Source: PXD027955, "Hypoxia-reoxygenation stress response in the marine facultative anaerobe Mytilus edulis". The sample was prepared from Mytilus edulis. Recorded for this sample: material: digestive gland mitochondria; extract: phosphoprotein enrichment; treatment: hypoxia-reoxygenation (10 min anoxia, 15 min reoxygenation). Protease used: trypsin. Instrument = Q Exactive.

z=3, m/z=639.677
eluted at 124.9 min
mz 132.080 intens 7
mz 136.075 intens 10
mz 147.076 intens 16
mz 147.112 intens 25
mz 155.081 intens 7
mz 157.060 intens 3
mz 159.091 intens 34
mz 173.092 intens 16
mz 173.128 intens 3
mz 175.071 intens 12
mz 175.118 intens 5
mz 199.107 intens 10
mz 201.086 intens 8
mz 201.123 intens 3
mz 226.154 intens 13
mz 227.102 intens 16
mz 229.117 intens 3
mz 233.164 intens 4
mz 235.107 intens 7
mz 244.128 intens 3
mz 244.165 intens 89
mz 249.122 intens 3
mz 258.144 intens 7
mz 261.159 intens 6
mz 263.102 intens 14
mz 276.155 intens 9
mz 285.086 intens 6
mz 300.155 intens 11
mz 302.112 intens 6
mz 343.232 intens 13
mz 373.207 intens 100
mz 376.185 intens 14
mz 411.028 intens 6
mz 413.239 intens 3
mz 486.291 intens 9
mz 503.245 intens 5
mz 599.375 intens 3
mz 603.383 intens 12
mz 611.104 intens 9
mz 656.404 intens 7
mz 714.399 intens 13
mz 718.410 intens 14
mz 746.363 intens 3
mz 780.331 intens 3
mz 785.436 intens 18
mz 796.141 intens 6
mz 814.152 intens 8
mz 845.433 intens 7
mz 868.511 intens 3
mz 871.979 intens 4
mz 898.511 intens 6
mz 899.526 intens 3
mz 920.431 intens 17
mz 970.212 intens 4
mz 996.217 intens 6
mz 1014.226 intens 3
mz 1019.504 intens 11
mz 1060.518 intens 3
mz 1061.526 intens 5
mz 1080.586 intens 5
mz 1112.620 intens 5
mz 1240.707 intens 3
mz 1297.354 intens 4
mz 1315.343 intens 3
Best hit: SSSSTNLKDVLADLIPEK
Estimated probability: 99%
Not ruled out: none close
Mods: none
Bond coverage: 12 of 17
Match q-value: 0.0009
Source protein: Citrate synthase (MEDL_8294, A0A8S3QET5)
Taxon: Mytilus edulis
Order not fixed by the main ion series: S3-L7
Assigned peaks: 147.08 a2 | 147.11 y1 | 157.06 b2-H2O | 175.07 b2 | 258.14 y2-H2O | 276.16 y2 | 300.16 int(LAD) | 373.21 y3 | 413.24 int(LADL) | 486.29 y4 | 599.38 y5 | 714.40 y6 | 785.44 y7 | 871.98 y16²⁺ | 898.51 y8 | 920.43 b9 | 1019.50 b10 | 1112.62 y10 | 1240.71 y11